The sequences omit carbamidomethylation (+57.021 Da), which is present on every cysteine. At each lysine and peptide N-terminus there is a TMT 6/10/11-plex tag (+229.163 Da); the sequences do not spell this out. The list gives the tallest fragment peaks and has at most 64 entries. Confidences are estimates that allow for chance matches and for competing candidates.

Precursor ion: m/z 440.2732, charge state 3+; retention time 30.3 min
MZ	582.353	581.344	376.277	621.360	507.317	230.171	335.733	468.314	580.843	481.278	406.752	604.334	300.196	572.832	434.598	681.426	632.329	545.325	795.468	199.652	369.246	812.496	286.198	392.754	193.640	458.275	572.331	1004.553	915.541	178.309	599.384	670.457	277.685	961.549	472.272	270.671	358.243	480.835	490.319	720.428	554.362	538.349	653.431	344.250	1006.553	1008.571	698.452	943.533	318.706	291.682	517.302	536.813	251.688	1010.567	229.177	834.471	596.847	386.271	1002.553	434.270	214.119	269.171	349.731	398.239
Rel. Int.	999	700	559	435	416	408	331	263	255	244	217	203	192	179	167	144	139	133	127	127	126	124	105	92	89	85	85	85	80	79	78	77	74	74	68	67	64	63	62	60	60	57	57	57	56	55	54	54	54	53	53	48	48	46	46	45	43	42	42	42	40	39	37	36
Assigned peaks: y1 = 376.277, y2 = 507.317, y3 = 621.360, y4 = 720.428, y5 = 834.471, b1 = 386.271, b1++ = 193.640, b3 = 599.384, b3++ = 300.196, b4 = 698.452, b4++ = 349.731, b5 = 812.496, b5++ = 406.752, b6 = 943.533, b6++ = 472.272, y3-NH3 = 604.334, b2-NH3 = 468.314, b3-NH3 = 582.353, b3-NH3++ = 291.682, b4-NH3 = 681.426, b5-NH3 = 795.468, b5-NH3++ = 398.239, a4 = 670.457, a6 = 915.541, parent-H2O+++ = 434.270, parent-NH3+++ = 434.598, int(VN) = 214.119, cleaved tag = 230.171
Interpretation: RVNVNMK (0.99)
PTMs: only the fixed ones; Molecular formula: C51[13C]8H105N15[15N]2O14S; Precursor mass error: +1.6 ppm; Share of listed intensity explained: 57%; Backbone bonds with an ion: 6 of 6; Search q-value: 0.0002; Measured neutral mass: 1317.798 Da; Order taken from the database: none

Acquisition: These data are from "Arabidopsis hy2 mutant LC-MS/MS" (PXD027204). Sample species: Arabidopsis thaliana. The study asks how the phytochromobilin synthase gene HY2 takes part in the salt stress response of Arabidopsis. Seedlings of wild type (Col-4) and the hy2 mutant were treated with 200 mM NaCl or water (mock) for 5 h. Proteins were compared by TMT6-labelled quantitative proteomics with peptide pre-fractionation. Conditions of this sample: strain: Col-4; material: seedlings; genotype: wild type; medium: half-strength Murashige and Skoog, 1% sucrose, agar; fraction: 5. Protease used: trypsin. MS instrument: Orbitrap Fusion Lumos | fragmentation: HCD.